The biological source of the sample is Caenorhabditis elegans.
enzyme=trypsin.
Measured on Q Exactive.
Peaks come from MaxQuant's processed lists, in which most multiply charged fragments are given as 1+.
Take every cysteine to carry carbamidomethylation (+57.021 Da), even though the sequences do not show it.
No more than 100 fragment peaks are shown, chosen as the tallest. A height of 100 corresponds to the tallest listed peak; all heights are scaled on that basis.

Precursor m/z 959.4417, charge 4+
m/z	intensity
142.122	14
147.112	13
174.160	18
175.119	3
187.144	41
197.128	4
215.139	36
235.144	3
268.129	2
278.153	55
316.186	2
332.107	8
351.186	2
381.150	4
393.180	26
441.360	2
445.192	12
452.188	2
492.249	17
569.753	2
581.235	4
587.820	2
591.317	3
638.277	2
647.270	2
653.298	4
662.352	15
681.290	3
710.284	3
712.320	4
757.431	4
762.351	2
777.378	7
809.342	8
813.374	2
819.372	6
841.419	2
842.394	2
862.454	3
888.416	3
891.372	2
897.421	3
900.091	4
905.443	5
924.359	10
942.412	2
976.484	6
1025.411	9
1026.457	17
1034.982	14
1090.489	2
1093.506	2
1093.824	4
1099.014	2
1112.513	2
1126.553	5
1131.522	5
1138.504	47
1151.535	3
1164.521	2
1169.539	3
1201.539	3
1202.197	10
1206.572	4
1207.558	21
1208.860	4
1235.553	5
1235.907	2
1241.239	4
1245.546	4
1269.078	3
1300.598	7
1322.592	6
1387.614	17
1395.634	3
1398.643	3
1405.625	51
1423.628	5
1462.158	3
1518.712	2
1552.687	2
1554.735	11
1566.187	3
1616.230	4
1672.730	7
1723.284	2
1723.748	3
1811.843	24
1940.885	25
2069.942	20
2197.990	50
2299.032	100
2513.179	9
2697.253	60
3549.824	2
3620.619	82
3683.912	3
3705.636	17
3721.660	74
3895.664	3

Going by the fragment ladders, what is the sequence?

With m/z 959.4417 and charge 4+, the precursor has a neutral mass of 3833.738 Da.

In the y series, reading runs from the C-terminus and begins at water plus a proton (19.018):
y1 147.112: +128.094 = K
y2 278.153: +131.041 = M
y3 393.180: +115.027 = D
y4 492.249: +99.069 = V
y5 591.317: +99.068 = V
y6 662.352: +71.035 = A
y7 777.378: +115.026 = perhaps D
y8 905.443: +128.065 = Q
y9 976.484: +71.041 = A
y(n) 1398.643: +422.159 = a gap (residues unknown)
y(n) 1554.735: +156.092 = R
y(n) 1811.843: +257.108 = a gap that could be A + W, or E + Q
y(n) 1940.885: +129.042 = E
y(n) 2197.990: +257.105 = a gap that could be A + W, or E + Q
y(n) 2299.032: +101.042 = T
y(n) 2513.179: +214.147 = a gap that could be L/I + T
y(n) 2697.253: +184.074 = a gap that could be P + S
y(n) 3620.619: +923.366 = a gap (residues unknown)
y(n) 3721.660: +101.041 = T
Remaining mass between the last y ion and MH+: 113.08 = L/I

The b ladder begins at 1.007 (a proton) and is read from the N-terminus:
b2 215.139: +214.132 = a gap that could be L/I + T
b4 445.192: +230.053 = perhaps D + D
b(n) 1138.504: +693.312 = a gap (residues unknown)
b(n) 1235.553: +97.049 = P
b(n) 1322.592: +87.039 = S
b(n) 1423.628: +101.036 = T

The complement of y 2299.032 lies 113.09 from b 1423.628: L/I

Together the steps give LT[230.053 Da][693.312 Da]PSTLT[257.105 Da]E[257.108 Da]R[422.159 Da]AQ[115.026 Da]AVVDMK, with each open stretch written as its mass. I and L are not distinguished.

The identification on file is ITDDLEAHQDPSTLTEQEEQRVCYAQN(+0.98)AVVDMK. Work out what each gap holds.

230.053 = DD (calculated 230.054)
693.312 = LEAHQD (calculated 693.308)
257.105 = EQ (calculated 257.101)
257.108 = EQ (calculated 257.101)
422.159 = VC(+57.02)Y (calculated 422.162)
115.026 = N(+0.98) (calculated 115.027)
The whole peptide comes to 3833.736 Da, against 3833.738 measured.

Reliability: almost certain, 98%
Assignments: [(2299.03, "y19"), (3620.62, "y31"), (3721.66, "y32"), (2697.25, "y23"), (278.15, "y2"), (1405.63, "b13-H2O"), (2197.99, "y18"), (1138.50, "b10"), (187.14, "a2"), (215.14, "b2"), (393.18, "y3"), (1940.89, "y16"), (1811.84, "y15"), (1207.56, "y31^3+"), (492.25, "y4"), (1026.46, "y26^3+"), (662.35, "y6"), (1034.98, "y17^2+"), (147.11, "y1"), (445.19, "b4"), (1554.74, "y13"), (2513.18, "y21"), (332.11, "TDD internal"), (777.38, "y7"), (1300.60, "y22^2+"), (1322.59, "b12"), (976.48, "y9"), (905.44, "y8"), (1423.63, "b13"), (1235.55, "b11"), (1241.24, "y32^3+"), (712.32, "b13^2+"), (197.13, "b2-H2O"), (381.15, "HQD internal"), (1206.57, "y20^2+"), (897.42, "y15-H2O^2+"), (888.42, "y8-NH3"), (591.32, "y5"), (1395.63, "a13"), (1566.19, "y27-NH3^2+"), (1462.16, "y25-NH3^2+"), (1398.64, "y12"), (452.19, "AHQD internal"), (1518.71, "b14-H2O"), (1090.49, "y18-H2O^2+"), (569.75, "b10^2+"), (316.19, "TLT internal")]